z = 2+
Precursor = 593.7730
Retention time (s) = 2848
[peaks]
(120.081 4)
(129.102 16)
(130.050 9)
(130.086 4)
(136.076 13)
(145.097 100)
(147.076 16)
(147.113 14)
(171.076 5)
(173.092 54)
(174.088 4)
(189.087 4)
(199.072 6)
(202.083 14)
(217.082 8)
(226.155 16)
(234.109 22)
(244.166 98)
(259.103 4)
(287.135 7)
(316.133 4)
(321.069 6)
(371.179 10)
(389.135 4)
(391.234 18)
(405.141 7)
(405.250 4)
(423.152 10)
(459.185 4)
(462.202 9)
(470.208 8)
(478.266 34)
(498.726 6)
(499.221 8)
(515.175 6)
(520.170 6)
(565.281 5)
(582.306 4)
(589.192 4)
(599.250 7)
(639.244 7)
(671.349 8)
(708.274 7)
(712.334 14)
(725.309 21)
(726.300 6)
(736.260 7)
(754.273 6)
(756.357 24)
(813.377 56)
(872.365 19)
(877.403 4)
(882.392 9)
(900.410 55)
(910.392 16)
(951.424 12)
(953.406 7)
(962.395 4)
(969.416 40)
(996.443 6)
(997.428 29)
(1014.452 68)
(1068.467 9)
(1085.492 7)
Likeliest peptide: TANSGYDSFPK
Posterior probability: 0.99
Mods: none | Molecular formula: C52H75N13O19 | Theoretical neutral mass: 1185.5302 Da | Precursor error: +1.0 ppm | Explained intensity: 67% | Bonds covered: 9 of 10 | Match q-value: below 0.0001 | Protein: DM10 domain-containing protein (g.18644, A0A1B6FPJ2) | Residues the ladder does not order: Y6-D7
Peak assignments: y1 (147.113), y2 (244.166), y3 (391.234), y4 (478.266), y6 (756.357), y7 (813.377), y8 (900.410), y9 (1014.452), y10 (1085.492), b2 (173.092), b3 (287.135), y1-H2O (129.102), y1-NH3 (130.086), y2-H2O (226.155), y8-H2O (882.392), y9-H2O (996.443), y9-NH3 (997.428), y9-H2O 2+ (498.726), y9-NH3 2+ (499.221), y10-NH3 (1068.467), a2 (145.097), internal NS-CO (174.088), internal NS (202.083), internal NSG (259.103), internal SGYD (423.152), imm F (120.081), imm Y (136.076)
Likely interfering peptide: ESPC(cam)LEC(cam)YK/2 at m/z 593.25, with b2 (217.082), y3 (470.208), y4 (599.250), y5 (712.334), y6 (872.365), y7 (969.416)

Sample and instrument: Conditions of this sample: organism: Cuerna striata; material: spermatostyles (pooled from several males); extract: SDS-PAGE gel slice, in-gel tryptic digest; fraction: gel slice 2. The digesting enzyme was trypsin. MS used: Orbitrap Fusion Lumos.